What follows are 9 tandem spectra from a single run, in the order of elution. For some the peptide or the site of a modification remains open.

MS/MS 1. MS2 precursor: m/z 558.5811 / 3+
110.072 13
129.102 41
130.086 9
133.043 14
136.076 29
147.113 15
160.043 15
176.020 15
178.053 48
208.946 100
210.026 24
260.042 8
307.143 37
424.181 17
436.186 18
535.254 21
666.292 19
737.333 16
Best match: RVC(+57.02)SC(+57.02)TTAAMVEC(+57.02)K via the M+1 peak, 0.90
Peak labels:
129.102 y1-18
130.086 y1-17
133.043 imm(C(cam))
147.113 y1
307.143 y2
424.181 b7-18^2+
436.186 y3
535.254 y4
666.292 y5
737.333 y6

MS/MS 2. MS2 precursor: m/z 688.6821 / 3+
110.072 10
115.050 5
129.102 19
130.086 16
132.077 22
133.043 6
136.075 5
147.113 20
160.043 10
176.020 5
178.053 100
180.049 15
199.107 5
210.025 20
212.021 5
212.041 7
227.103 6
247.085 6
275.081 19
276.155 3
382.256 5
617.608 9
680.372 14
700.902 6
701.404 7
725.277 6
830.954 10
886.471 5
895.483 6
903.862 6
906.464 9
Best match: NC(+57.02)QC(+57.02)VPRKLPEPIGHEK via the M+2 peak, 0.90
Peak labels:
110.072 imm(H)
129.102 y1-18
130.086 y1-17
133.043 imm(C(cam))
147.113 y1
247.085 a2
275.081 b2
276.155 y2
382.256 int(PRK)
680.372 y6
700.902 y12^2+
701.404 y12^2+ 13C
906.464 y8

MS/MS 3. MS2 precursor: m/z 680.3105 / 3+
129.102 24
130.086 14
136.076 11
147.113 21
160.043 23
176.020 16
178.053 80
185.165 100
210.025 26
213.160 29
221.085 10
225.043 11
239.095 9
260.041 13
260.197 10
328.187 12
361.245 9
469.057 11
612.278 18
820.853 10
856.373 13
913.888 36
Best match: LVDANTSN(+0.98)ARC(+57.02)EC(+57.02)GETLK, 0.70; LVDAN(+0.98)TSNARC(+57.02)EC(+57.02)GETLK, 0.20
Peak labels under the best match:
129.102 y1-18
130.086 y1-17
147.113 y1
185.165 a2
213.160 b2
260.197 y2
328.187 b3
361.245 y3
612.278 y10^2+
820.853 y14^2+
856.373 y15^2+
913.888 y16^2+

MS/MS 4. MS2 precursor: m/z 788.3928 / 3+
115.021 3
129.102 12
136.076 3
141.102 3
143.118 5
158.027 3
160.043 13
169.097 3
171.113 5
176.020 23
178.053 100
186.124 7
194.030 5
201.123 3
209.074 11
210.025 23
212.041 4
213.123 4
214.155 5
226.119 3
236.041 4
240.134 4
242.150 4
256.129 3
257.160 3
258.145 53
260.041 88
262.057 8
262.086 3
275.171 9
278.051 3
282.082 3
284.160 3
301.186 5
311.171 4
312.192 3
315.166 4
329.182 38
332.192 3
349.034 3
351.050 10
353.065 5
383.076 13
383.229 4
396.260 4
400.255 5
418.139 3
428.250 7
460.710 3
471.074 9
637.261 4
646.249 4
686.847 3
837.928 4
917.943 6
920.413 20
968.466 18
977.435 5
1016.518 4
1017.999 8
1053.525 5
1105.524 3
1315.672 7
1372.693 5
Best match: SGLAVTC(+57.02)SSKPIGK(+57.02)PSVSC(+57.02)DQK, 0.25; other, 0.75
Peak labels:
129.102 y1-18
240.134 b3-18
242.150 int(GLA)
257.160 y2-18
258.145 b3
275.171 y2
284.160 int(PSV)
301.186 a4
311.171 b4-18
329.182 b4
396.260 int(KPIG)
400.255 a5
428.250 b5
460.710 y8^2+
637.261 y5
646.249 int(PSVSC(+57.02)D)
686.847 y12^2+
837.928 y15^2+
917.943 y16^2+
920.413 y8
968.466 y17^2+
1017.999 y18^2+
1053.525 y19^2+
1105.524 y9
1372.693 y12

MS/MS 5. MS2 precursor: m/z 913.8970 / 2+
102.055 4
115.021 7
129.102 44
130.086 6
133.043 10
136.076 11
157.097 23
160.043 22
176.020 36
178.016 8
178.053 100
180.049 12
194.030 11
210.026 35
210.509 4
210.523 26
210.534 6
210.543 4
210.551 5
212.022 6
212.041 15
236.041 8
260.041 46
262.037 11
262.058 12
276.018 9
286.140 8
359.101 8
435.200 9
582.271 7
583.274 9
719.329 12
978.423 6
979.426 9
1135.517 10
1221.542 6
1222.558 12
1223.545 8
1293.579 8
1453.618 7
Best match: GVESC(+57.02)ASGVC(+57.02)VHFC(+57.02)QK via the M+2 peak, 0.90
Peak labels:
102.055 imm(E)
129.102 a2
130.086 y1-17
133.043 imm(C(cam))
157.097 b2
286.140 b3
435.200 y3
582.271 y4
583.274 y4 13C
719.329 y5
978.423 y7
979.426 y7 13C
1221.542 y10

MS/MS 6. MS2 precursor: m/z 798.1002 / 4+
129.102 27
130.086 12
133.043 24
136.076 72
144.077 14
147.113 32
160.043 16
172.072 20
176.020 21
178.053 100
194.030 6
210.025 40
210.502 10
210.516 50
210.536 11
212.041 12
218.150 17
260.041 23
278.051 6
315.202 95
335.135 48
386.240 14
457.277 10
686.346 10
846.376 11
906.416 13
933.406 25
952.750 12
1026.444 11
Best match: NGYVLDGQRC(+57.02)VRMGEC(+57.02)SC(+57.02)LSC(+57.02)NDAAPAK via the M+1 peak, 0.90
Peak labels:
129.102 y1-18
130.086 y1-17
133.043 imm(C(cam))
136.076 imm(Y)
144.077 a2
147.113 y1
172.072 b2
218.150 y2
315.202 y3
335.135 b3
386.240 y4
457.277 y5
686.346 y7
846.376 y8
933.406 y9

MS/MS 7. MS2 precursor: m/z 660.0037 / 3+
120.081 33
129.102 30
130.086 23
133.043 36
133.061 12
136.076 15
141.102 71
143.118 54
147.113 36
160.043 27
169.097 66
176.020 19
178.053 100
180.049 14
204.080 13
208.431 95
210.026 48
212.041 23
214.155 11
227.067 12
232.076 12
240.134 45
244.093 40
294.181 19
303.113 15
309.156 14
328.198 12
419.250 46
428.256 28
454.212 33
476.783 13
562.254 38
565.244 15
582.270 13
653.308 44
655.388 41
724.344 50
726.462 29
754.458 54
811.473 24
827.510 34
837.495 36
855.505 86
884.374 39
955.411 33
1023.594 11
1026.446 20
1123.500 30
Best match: (+57.02)-LARLGSVTPAAC(+57.02)AAQC(+57.02)FK, 0.55; other, 0.45
Peak labels:
120.081 imm(F)
129.102 y1-18
130.086 y1-17
133.043 imm(C(cam))
141.102 int(PA-28)
143.118 a1
147.113 y1
169.097 int(PA)
204.080 int(AC(+57.02)-28)
214.155 a2
232.076 int(AC(+57.02))
240.134 int(PAA)
294.181 y2
303.113 int(AAC(+57.02))
328.198 b6^2+
419.250 b8-18^2+
428.256 b8^2+
454.212 y3
476.783 b9^2+
562.254 y10^2+
565.244 y4-17
582.270 y4
653.308 y5
655.388 b6
724.344 y6
726.462 a7
754.458 b7
827.510 a8
837.495 b8-18
855.505 b8
884.374 y7
955.411 y8
1023.594 b10
1026.446 y9
1123.500 y10

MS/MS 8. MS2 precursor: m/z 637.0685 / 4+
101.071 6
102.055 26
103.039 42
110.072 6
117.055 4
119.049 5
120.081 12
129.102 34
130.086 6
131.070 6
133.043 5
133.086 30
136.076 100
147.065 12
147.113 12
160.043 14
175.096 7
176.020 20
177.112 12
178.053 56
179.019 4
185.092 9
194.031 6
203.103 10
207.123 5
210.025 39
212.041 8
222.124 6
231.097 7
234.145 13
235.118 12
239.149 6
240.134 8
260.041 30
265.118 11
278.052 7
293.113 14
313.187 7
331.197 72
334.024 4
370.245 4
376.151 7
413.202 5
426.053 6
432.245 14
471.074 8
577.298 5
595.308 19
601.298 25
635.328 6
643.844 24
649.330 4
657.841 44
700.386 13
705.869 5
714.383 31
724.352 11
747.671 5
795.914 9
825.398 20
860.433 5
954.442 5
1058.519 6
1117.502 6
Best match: KQIC(+57.02)GGTWRNLIYETEYTPSK via the M+1 peak, 0.99
Peak labels:
101.071 imm(Q)
102.055 imm(E)
120.081 b2-18^2+
129.102 y1-18
130.086 y1-17
133.043 imm(C(cam))
136.076 imm(Y)
147.113 y1
177.112 b3-17^2+
185.092 int(PS)
203.103 int(ET-28)
231.097 int(ET)
234.145 y2
239.149 b2-18
240.134 b2-17
265.118 int(YT)
293.113 int(YE)
313.187 y3-18
331.197 y3
370.245 b3
413.202 y7^2+
432.245 y4
577.298 y5-18
595.308 y5
601.298 b10^2+
649.330 b11-17^2+
657.841 b11^2+
705.869 b12-17^2+
714.383 b12^2+
724.352 y6
795.914 b13^2+
825.398 y7
860.433 b14^2+
954.442 y8
1117.502 y9

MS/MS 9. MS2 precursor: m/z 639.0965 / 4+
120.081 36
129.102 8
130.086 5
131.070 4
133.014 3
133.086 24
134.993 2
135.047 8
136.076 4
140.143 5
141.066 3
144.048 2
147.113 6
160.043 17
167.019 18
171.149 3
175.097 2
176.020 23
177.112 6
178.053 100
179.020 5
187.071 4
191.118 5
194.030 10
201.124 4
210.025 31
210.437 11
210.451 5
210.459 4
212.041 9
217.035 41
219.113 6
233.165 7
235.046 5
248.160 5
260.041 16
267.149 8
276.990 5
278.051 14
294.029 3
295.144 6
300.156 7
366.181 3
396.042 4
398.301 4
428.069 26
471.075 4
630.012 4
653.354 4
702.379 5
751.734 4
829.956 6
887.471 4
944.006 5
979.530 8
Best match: ADIFFALDSSHSVGRRNFALVTK via the M+2 peak, 0.90
Peak labels:
120.081 imm(F)
129.102 y1-18
130.086 y1-17
147.113 y1
187.071 b2
248.160 y2
300.156 b3
653.354 y18^3+
702.379 y19^3+
829.956 y15^2+
887.471 y16^2+
944.006 y17^2+
979.530 y18^2+

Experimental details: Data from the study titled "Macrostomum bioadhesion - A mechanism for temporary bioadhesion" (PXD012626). Taxon: Macrostomum lignano. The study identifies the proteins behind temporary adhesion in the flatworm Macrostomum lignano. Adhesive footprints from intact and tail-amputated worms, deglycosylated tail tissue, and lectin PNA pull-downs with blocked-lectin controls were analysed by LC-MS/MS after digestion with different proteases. The sample: strain: DV1; material: adhesive footprints. The enzyme used for digestion was trypsin. Note that the data were acquired on Q Exactive with HCD fragmentation.